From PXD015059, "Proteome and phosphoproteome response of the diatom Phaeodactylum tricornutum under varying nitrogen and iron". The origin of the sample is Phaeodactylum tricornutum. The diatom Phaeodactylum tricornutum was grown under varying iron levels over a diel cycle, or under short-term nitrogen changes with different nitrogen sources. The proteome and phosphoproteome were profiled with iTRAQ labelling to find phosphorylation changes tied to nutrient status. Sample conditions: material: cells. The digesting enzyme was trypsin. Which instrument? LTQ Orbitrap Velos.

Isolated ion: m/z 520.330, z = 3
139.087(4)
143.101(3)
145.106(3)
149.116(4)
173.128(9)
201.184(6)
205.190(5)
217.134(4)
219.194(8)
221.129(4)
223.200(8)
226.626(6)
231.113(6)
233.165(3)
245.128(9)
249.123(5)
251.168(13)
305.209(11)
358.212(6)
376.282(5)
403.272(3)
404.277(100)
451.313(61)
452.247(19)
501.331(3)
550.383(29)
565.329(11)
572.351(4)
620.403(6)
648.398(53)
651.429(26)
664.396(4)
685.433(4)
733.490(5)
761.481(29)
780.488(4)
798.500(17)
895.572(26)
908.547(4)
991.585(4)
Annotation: 451.313 -> y1, 550.383 -> y2, 651.429 -> y3, 798.500 -> y4, 404.277 -> b1, 501.331 -> b2, 648.398 -> b3, 761.481 -> b4, 908.547 -> b5, 780.488 -> y4-18, 991.585 -> b6-18, 376.282 -> a1, 620.403 -> a3, 733.490 -> a4, 217.134 -> int. PF-28, 221.129 -> int. FT-28, 231.113 -> int. FT-18, 245.128 -> int. PF, 249.123 -> int. FT, 358.212 -> int. PFL, 305.209 -> tag ion
Potential peptides:
- [iTRAQ8plex]-VPFLFTVK[iTRAQ8plex] - almost certain, 99%
PTMs: an iTRAQ 8-plex tag on the N-terminus and an iTRAQ 8-plex tag on K8
Calculated monoisotopic mass: 1557.9744 Da
Intensity explained: 73%